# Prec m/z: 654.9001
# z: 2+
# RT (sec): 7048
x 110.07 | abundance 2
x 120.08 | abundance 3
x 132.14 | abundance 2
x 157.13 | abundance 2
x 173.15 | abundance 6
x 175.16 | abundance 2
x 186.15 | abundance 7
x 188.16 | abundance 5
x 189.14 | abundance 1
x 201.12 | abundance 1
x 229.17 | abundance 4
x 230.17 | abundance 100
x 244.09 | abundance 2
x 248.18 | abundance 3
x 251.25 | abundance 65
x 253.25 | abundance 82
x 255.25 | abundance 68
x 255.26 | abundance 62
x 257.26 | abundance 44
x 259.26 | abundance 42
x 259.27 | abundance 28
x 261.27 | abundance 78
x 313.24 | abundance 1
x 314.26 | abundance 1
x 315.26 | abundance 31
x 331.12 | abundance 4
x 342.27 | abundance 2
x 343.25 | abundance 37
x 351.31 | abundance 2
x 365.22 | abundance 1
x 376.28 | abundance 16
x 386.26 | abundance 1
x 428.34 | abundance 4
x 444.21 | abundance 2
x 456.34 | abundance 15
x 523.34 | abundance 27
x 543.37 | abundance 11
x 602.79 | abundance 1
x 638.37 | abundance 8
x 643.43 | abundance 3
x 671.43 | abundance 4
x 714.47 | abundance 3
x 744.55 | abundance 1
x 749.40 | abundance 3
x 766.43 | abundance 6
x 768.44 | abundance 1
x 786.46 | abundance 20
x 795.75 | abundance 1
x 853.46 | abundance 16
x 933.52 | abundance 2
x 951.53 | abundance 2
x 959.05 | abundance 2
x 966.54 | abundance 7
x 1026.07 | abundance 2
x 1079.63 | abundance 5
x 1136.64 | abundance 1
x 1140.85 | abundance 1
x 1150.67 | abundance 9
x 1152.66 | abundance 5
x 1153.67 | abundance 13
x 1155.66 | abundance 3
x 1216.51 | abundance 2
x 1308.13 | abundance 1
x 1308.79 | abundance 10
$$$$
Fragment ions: whole tag at 230.17, b1 at 343.25, a1 at 315.26, y2 at 523.34, b5 at 786.46, y1 at 376.28, y5 at 853.46, b2 at 456.34, b3 at 543.37, p at 1308.79, y3 at 638.37, y6 at 966.54, y4 at 766.43, b4 at 671.43, SQD internal at 331.12, a2 at 428.34, imm F at 120.08, a4 at 643.43, y4-NH3 at 749.40, LSQD internal at 444.21, b6 at 933.52, b5-H2O at 768.44
Best hit: [+229.1629]-LLSQDFK[+229.1629]
Match probability: 99%
Chemical formula: C55[13C]8H103N11[15N]2O16 | Theoretical neutral mass: 1307.7855 Da | Mass error: +0.1 ppm | Matched intensity: 37% | Backbone bonds with an ion: 6 of 6 | Measured neutral mass: 1307.786 Da | Stretches of unproven order: none

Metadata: The sample analysed here came from Mytilus galloprovincialis. Conditions of this sample: material: oocytes; multiplexed conditions: seawater control, DMSO 1.5 M, ethylene glycol 1.5 M, each cryoprotectant with flash freezing or monitored slow freezing; fraction: 6. For digestion, trypsin was used. Measured on LTQ Orbitrap Elite.